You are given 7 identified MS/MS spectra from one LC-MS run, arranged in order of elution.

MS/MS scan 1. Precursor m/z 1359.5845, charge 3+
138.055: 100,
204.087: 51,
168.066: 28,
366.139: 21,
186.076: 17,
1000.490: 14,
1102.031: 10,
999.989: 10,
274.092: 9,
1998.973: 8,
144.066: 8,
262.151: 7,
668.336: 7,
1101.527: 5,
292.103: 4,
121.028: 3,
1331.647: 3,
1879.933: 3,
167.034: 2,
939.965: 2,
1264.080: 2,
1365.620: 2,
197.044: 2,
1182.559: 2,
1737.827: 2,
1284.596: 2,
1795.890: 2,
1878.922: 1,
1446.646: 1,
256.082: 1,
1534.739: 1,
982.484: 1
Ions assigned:
262.15	y(2) +SR
668.34	y(6)
1101.53	y(10)
1534.74	b(11)
138.06	ox HexNAc fragment
144.07	ox HexNAc fragment
168.07	ox HexNAc-2H2O
186.08	ox HexNAc-H2O
204.09	ox HexNAc
366.14	ox HexHexNAc
999.99	Y1^2
1182.56	Y3^2
1795.89	Y0
1998.97	Y1
1000.49	Y1^2 iso1
Peptide call: [+304.2071]-FENQTGFPPPDSR carrying about 2280 Da of N-glycan of unsettled composition, taking the precursor as the M+1 isotope peak
Match confidence: 90%

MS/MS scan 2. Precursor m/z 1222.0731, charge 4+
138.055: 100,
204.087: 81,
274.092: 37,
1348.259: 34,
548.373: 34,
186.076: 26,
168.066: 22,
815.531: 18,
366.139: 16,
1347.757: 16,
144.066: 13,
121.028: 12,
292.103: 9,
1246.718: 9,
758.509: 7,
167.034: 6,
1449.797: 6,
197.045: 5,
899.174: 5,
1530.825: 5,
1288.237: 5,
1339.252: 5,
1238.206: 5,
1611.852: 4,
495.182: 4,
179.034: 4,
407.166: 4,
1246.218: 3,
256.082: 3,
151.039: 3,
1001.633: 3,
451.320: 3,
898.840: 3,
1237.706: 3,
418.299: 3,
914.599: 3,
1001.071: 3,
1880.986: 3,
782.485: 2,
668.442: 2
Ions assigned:
451.32	y(1) +K[+304.2071]
548.37	y(2) +P
758.51	y(4) +PL
815.53	y(5) +G
914.60	y(6) +V
1001.63	y(7) +S
418.30	b(1) +[+304.2071]-L
668.44	b(3) +HI
782.49	b(4) +N
138.06	ox HexNAc fragment
144.07	ox HexNAc fragment
168.07	ox HexNAc-2H2O
186.08	ox HexNAc-H2O
204.09	ox HexNAc
274.09	ox NeuAc-H2O
292.10	ox NeuAc
366.14	ox HexHexNAc
898.84	Y1^3
1246.22	Y0^2
1347.76	Y1^2
899.17	Y1^3 iso1
1246.72	Y0^2 iso1
1348.26	Y1^2 iso1
Peptide call: [+304.2071]-LHINHNN[+2391.8569]LTESVGPLPK[+304.2071] isolated at M+2
Match confidence: 90%
Chemical formula: C191[13C]14H334N34[15N]4O96 | Protein's organism: Homo sapiens

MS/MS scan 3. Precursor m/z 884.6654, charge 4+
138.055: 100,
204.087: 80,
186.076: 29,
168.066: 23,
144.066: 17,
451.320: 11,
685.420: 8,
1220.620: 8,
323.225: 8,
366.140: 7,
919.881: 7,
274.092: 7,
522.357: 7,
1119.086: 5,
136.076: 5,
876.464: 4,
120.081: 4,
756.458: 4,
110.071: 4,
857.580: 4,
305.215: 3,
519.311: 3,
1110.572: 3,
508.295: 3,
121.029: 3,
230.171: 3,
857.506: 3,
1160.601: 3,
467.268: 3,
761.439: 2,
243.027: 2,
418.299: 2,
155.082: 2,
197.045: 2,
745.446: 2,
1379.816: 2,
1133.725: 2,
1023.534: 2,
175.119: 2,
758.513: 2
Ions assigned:
451.32	y(1) +K[+304.2071]
522.36	y(2) +A
685.42	y(3) +Y
756.46	y(4) +A
857.51	y(5) +T
519.31	b(2) +[+304.2071]-VD
761.44	b(4) +LE
876.46	b(5) +D
1023.53	b(6) +F
138.06	ox HexNAc fragment
144.07	ox HexNAc fragment
168.07	ox HexNAc-2H2O
186.08	ox HexNAc-H2O
204.09	ox HexNAc
366.14	ox HexHexNAc
1119.09	Y0^2
1220.62	Y1^2
120.08	imm(F)
136.08	imm(Y)
305.22	cleaved tag
Peptide call: [+304.2071]-VDLEDFENNTAYAK[+304.2071] plus an N-glycan near 1298 Da; its composition is open
Match confidence: 90%

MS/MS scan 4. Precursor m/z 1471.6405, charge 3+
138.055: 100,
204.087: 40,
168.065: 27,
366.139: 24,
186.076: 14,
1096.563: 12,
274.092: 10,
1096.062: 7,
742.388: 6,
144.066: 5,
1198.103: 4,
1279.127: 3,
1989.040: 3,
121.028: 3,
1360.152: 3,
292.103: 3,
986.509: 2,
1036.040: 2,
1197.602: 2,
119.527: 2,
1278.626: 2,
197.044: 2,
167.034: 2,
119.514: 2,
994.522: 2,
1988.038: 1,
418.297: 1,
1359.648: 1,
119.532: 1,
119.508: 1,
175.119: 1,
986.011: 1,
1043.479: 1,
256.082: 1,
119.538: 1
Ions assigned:
175.12	y(1) +R
742.39	y(5)
1043.48	y(8) +GED
418.30	b(1) +[+304.2071]-L
138.06	ox HexNAc fragment
144.07	ox HexNAc fragment
168.07	ox HexNAc-2H2O
186.08	ox HexNAc-H2O
204.09	ox HexNAc
274.09	ox NeuAc-H2O
292.10	ox NeuAc
366.14	ox HexHexNAc
994.52	Y0^2
1096.06	Y1^2
1197.60	Y2^2
1278.63	Y3^2
1359.65	Y4^2
1988.04	Y0
1096.56	Y1^2 iso1
1198.10	Y2^2 iso1
1279.13	Y3^2 iso1
1360.15	Y4^2 iso1
1989.04	Y0 iso1
Peptide call: [+304.2071]-LANLTQGEDQYYLR carrying about 2425 Da of N-glycan of unsettled composition
Match confidence: 90%

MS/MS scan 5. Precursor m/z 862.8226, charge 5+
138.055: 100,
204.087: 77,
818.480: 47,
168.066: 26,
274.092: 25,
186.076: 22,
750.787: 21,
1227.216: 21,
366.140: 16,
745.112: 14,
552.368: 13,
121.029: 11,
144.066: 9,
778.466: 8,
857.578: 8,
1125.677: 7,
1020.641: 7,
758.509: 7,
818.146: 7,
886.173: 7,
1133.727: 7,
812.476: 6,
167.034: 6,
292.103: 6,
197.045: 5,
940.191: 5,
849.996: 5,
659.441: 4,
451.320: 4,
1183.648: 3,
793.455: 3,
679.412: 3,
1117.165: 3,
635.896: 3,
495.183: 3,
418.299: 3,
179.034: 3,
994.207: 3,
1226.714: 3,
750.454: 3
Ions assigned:
451.32	y(1) +K[+304.2071]
552.37	y(2) +T
418.30	b(1) +[+304.2071]-L
659.44	b(3) +LQ
758.51	b(4) +V
857.58	b(5) +V
1020.64	b(6) +Y
1133.73	b(7) +L
635.90	b(8)^2 +H
679.41	b(9)^2 +S
793.46	b(11)^2 +NN
850.00	b(12)^2 +I
138.06	ox HexNAc fragment
144.07	ox HexNAc fragment
168.07	ox HexNAc-2H2O
186.08	ox HexNAc-H2O
204.09	ox HexNAc
274.09	ox NeuAc-H2O
292.10	ox NeuAc
366.14	ox HexHexNAc
750.79	Y0^3
818.48	Y1^3
886.17	Y2^3
940.19	Y3^3
994.21	Y4^3
1125.68	Y0^2
1227.22	Y1^2
Peptide call: [+304.2071]-LLQVVYLHSNNITK[+304.2071] with an N-glycan of about 2060 Da, composition not settled
Match confidence: 90%

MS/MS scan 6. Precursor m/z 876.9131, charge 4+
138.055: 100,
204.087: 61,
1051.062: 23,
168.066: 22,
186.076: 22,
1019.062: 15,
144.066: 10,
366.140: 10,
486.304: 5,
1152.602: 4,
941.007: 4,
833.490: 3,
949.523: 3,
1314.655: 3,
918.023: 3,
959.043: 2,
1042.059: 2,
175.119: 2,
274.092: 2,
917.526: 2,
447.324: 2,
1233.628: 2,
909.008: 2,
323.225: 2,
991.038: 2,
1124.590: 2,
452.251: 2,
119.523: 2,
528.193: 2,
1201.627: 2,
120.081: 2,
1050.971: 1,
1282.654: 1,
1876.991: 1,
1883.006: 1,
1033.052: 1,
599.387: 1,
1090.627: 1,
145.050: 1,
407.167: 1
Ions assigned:
175.12	y(1) +R
486.30	y(4) +PTL
599.39	y(5) +L
833.49	y(7) +SF
1090.63	y(10) +GSL
452.25	b(1) +[+304.2071]-M[+15.9949]
138.06	ox HexNAc fragment
144.07	ox HexNAc fragment
168.07	ox HexNAc-2H2O
186.08	ox HexNAc-H2O
204.09	ox HexNAc
366.14	ox HexHexNAc
528.19	ox Hex2HexNAc
949.52	Y0^2
1051.06	Y1^2
1233.63	Y3^2
1314.66	Y4^2
120.08	imm(F)
Peptide call: [+304.2071]-M[+15.9949]IENGSLSFLPTLR with an N-glycan of about 1607 Da, composition not settled
Match confidence: 90%

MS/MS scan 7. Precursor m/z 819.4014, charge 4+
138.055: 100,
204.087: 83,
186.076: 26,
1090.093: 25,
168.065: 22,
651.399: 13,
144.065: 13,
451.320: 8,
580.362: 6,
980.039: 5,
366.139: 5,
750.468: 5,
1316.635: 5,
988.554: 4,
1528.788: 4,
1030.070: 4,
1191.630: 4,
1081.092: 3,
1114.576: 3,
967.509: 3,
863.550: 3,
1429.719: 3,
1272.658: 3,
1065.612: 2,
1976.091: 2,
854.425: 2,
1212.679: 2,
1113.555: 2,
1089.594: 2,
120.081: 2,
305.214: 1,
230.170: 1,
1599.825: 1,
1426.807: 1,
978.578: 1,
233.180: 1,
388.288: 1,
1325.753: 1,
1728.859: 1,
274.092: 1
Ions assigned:
451.32	y(1) +K[+304.2071]
580.36	y(2) +E
651.40	y(3) +A
750.47	y(4) +V
863.55	y(5) +L
978.58	y(6) +D
1065.61	y(7) +S
1212.68	y(8) +F
1325.75	y(9) +L
1426.81	y(10) +T
1113.56	b(7)
138.06	ox HexNAc fragment
144.07	ox HexNAc fragment
168.07	ox HexNAc-2H2O
186.08	ox HexNAc-H2O
204.09	ox HexNAc
366.14	ox HexHexNAc
988.55	Y0^2
1090.09	Y1^2
1191.63	Y2^2
1272.66	Y3^2
1976.09	Y0
120.08	imm(F)
305.21	cleaved tag
Peptide call: [+304.2071]-N[+1298.4760]MTLFSDLVAEK[+304.2071]
Match confidence: 90%
Chemical formula: C126[13C]14H230N20[15N]4O61S | Protein's organism: Homo sapiens

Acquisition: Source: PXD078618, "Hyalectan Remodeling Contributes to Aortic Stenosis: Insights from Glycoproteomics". The sample was sourced from Homo sapiens. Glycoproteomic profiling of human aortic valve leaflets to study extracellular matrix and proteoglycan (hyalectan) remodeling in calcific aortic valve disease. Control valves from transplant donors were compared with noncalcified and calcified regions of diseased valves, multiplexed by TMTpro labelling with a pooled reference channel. Recorded for this sample: material: aortic valve leaflet; extract: guanidine HCl extract, glycopeptide enriched (HILIC-Z); multiplexed groups: control valve, noncalcified and calcified regions of diseased valve, pooled reference. The sample was digested using trypsin. Data were collected with HCD fragmentation on Orbitrap Ascend.